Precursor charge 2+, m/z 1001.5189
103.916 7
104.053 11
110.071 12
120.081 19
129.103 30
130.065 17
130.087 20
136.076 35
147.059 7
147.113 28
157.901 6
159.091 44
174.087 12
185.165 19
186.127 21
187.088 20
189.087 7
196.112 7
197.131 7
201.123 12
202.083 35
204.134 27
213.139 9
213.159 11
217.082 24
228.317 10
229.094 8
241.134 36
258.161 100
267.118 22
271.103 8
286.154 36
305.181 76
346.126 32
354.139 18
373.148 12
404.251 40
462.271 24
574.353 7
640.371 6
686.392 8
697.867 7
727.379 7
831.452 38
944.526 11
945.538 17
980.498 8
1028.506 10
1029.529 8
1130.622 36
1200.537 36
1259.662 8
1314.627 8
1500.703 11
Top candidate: WVSEELQWIEQAVVTGK - very high, 99%
PTMs: none
Calculated mass: 2001.0207 Da
Precursor mass error: +1.3 ppm
Cleavages seen: 10 of 16
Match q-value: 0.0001
Source protein: CCA-adding enzyme (cca, P42977)
Protein positions: 363-379
Observed mass: 2001.023 Da
Order not shown by the fragments: W1-V2, S3-E5, L6-Q7, E10-Q11, A12-V13
What each peak is:
ion	m/z
y1-H2O	129.103
y1-NH3	130.087
y1	147.113
imm W	159.091
int(SE-CO)	189.087
int(VT)	201.123
y2	204.134
int(SE)	217.082
a2	258.161
b2	286.154
y3	305.181
int(SEE)	346.126
y4	404.251
y6	574.353
y12^2	686.392
y8	831.452
y9	944.526
y10	1130.622

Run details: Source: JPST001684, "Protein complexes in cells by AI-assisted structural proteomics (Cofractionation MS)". Sample species: Bacillus subtilis subsp. subtilis str. 168. The sample: strain: 168. Proteolysis was carried out with trypsin. The experiment used Q Exactive as its mass spectrometer.